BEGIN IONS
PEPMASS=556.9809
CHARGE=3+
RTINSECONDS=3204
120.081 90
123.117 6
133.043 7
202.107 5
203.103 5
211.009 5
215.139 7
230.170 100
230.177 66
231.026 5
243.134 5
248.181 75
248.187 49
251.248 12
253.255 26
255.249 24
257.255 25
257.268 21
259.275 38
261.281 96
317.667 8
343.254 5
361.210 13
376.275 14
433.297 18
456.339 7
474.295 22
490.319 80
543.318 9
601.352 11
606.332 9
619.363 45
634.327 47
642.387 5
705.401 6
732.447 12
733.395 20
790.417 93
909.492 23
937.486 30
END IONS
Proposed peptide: [+229.1629]-MIC[+57.0215]VGFLEGGK[+229.1629]
Confidence: 0.99
Runners-up: none
PTMs: a TMT 6/10/11-plex tag on the N-terminus, carbamidomethylation on C3 and a TMT 6/10/11-plex tag on K11 | Monoisotopic mass: 1667.9145 Da | Mass error: +3.8 ppm | Bonds covered: 10 of 10 | Neutral mass: 1667.921 Da | Cleavage: one end was not made by the enzyme | Order not shown by the fragments: none
What each peak is: cleaved tag = 230.17 | b5 = 790.42 | immonium F = 120.08 | y3 = 490.32 | b3 = 634.33 | y4 = 619.36 | b6 = 937.49 | a6 = 909.49 | b2 = 474.30 | b4 = 733.40 | y2 = 433.30 | y1 = 376.28 | b1 = 361.21 | y5 = 732.45 | y4-H2O = 601.35 | a3 = 606.33 | immonium C(cam) = 133.04 | int(LE-CO) = 215.14 | a4 = 705.40 | int(LE) = 243.13

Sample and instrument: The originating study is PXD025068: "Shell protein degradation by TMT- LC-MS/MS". The origin of the sample is Spondylus gaederopus. Shell powder demineralised in cold acetic acid; acid-soluble and insoluble matrices combined, FASP trypsin digestion, C18 cleanup, TMT 11-plex labelling and pooling; EASY-nLC 1200 with Q Exactive HF-X, 77 min gradient, DDA top 10. Sample conditions: material: shell powder; extract: intracrystalline proteins, acid-soluble and acid-insoluble matrix combined; treatment: artificial ageing by heating at 110 °C; tmt channels: heating times 0, 1, 2, 4, 8, 16, 24, 48, 96, 240 h plus blank. Proteins were proteolysed with trypsin.